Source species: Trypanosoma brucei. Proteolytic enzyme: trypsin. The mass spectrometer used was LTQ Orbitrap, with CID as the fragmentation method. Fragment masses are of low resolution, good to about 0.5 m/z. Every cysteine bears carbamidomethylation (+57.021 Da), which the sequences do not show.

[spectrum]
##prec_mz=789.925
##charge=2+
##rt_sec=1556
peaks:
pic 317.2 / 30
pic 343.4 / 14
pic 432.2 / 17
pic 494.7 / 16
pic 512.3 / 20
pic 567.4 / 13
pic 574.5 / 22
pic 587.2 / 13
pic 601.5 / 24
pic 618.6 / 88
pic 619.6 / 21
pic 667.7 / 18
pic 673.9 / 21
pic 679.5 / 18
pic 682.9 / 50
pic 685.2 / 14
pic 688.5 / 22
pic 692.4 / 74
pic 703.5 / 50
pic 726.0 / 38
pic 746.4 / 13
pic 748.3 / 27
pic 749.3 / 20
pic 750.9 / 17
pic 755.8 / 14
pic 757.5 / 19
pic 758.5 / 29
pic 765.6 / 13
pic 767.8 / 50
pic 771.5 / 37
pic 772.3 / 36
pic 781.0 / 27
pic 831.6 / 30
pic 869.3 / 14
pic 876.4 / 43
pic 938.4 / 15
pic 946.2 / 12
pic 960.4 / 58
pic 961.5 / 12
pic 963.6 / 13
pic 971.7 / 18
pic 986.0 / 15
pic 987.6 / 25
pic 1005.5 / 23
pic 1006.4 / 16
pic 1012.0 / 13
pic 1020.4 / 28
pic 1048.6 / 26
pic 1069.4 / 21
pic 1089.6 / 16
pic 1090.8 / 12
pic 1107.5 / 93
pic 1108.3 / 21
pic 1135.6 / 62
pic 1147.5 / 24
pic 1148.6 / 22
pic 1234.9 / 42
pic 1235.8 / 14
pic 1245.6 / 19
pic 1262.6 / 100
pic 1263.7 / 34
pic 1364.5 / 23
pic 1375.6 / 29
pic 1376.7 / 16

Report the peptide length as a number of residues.
14 residues in total.

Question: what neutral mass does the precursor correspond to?
That works out to 1577.835 Da: (m/z − 1.00728) × 2.

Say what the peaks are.
317.2 -> y3 +IGK; 432.2 -> y4 +D; 703.5 -> y7 +EAA; 831.6 -> y8 +K; 960.4 -> y9 +E; 1107.5 -> y10 +F; 618.6 -> y11 2+ +K; 1364.5 -> y12 +E; 682.9 -> y12 2+; 748.3 -> b6; 876.4 -> b7 +K; 1005.5 -> b8 +E; 1147.5 -> b10 +AA; 1262.6 -> b11 +D; 1375.6 -> b12 +I; 688.5 -> b12 2+; 781.0 -> precursor-H2O 2+; 961.5 -> y9 isotope; 1006.4 -> b8 isotope; 1108.3 -> y10 isotope; 1263.7 -> b11 isotope; 1376.7 -> b12 isotope

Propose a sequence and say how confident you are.
TIEKFEKEAADIGK (99%)